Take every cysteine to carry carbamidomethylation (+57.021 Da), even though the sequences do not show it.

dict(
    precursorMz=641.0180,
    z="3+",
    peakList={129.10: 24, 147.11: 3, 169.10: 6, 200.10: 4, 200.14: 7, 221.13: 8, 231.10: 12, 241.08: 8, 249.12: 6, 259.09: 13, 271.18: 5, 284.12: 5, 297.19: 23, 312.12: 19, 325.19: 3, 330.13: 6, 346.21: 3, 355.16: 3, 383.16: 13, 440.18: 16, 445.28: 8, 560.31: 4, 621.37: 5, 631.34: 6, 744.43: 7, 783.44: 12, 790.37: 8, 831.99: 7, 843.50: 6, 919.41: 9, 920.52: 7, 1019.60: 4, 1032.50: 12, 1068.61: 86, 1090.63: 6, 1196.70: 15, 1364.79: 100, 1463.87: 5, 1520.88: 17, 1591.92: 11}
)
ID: EEAAGVPAKPQVLADVAQK
ID confidence: 99%
Mods: none | Elemental formula: C84H141N23O28 | Precursor error: +0.3 ppm | Bonds covered: 14 of 18 | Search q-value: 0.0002 | Protein match: Protein PTCD3 homolog, mitochondrial-like (LOC113508484, A0A7E5X4M0) | Species: Trichoplusia ni | Precursor neutral mass: 1920.032 Da | Residues whose order the peaks leave open: P7-A8, P10-Q11, A17-Q18
Peak annotations: 129.10 = y1-H2O | 147.11 = y1 | 169.10 = internal PA | 200.10 = internal AQ | 200.14 = internal AK | 231.10 = a2 | 241.08 = b2-H2O | 259.09 = b2 | 297.19 = internal PAK | 312.12 = b3-H2O | 325.19 = internal PQV | 330.13 = b3 | 346.21 = y3 | 383.16 = b4-H2O | 440.18 = b5-H2O | 445.28 = y4 | 560.31 = y5 | 621.37 = internal PAKPQV | 631.34 = y6 | 744.43 = y7 | 831.99 = y17(2+) | 843.50 = y8 | 1068.61 = y10 | 1196.70 = y11 | 1364.79 = y13 | 1463.87 = y14 | 1520.88 = y15 | 1591.92 = y16

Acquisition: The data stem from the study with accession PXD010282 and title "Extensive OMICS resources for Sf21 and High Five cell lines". The study covers Spodoptera frugiperda and Trichoplusia ni. The sample was digested using trypsin. Fragment m/z values are singly charged equivalents where a charge could be assigned, and as recorded otherwise.